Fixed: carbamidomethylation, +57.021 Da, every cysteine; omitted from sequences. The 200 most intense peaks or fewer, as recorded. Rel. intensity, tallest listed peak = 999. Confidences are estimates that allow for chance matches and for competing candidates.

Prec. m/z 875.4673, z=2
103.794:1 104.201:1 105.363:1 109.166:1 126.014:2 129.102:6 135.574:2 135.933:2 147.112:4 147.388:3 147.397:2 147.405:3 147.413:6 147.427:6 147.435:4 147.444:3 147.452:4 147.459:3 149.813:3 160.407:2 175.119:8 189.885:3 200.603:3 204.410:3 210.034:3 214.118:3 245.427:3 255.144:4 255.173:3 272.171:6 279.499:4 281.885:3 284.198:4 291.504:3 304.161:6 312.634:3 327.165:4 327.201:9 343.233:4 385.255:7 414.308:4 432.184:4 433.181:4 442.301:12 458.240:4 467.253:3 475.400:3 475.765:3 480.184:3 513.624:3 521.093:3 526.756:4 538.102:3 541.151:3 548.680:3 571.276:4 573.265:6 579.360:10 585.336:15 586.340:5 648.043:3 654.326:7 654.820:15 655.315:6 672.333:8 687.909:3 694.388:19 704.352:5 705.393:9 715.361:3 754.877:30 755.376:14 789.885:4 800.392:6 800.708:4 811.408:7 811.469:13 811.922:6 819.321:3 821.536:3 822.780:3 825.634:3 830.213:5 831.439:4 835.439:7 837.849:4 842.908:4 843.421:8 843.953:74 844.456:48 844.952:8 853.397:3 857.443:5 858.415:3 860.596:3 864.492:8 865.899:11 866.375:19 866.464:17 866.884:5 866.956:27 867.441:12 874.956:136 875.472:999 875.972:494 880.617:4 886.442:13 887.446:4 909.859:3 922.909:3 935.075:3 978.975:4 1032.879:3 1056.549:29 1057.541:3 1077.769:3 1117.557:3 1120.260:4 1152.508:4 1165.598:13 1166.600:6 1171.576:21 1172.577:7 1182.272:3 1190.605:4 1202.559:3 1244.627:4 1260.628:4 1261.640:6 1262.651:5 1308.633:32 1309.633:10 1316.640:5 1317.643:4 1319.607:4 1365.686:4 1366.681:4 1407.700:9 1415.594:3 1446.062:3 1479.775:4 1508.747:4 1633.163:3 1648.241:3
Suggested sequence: KITVHDGIWDAELPR (0.99)
Modified residues: none; Precursor error: -0.5 ppm; Explained intensity: 72%; Measured neutral mass: 1748.920 Da; Order taken from the database: K1-I2, G7-I8, W9-D10, A11-E12
Peaks accounted for: y1 (175.119), y2-17 (255.144), y2 (272.171), b3 (343.233), y3 (385.255), a4 (414.308), b4 (442.301), b5 (579.360), y5 (585.336), y5 13C (586.340), y11^2 (654.820), b6 (694.388), y12^2 (704.352), y13^2 (754.877), y13^2 13C (755.376), b8 (864.492), prec-18^2 (866.464), prec-17^2 (866.956), prec^2 (875.472), prec^2 13C (875.972), y7 (886.442), y7 13C (887.446), y9 (1056.549), b10 (1165.598), b10 13C (1166.600), y10 (1171.576), y10 13C (1172.577), y11 (1308.633), y11 13C (1309.633), b12 (1365.686), b12 13C (1366.681), y12 (1407.700), y13 (1508.747)

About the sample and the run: The sample: run type: standard. Fragmentation was carried out by HCD. The sample consists of synthetic peptides.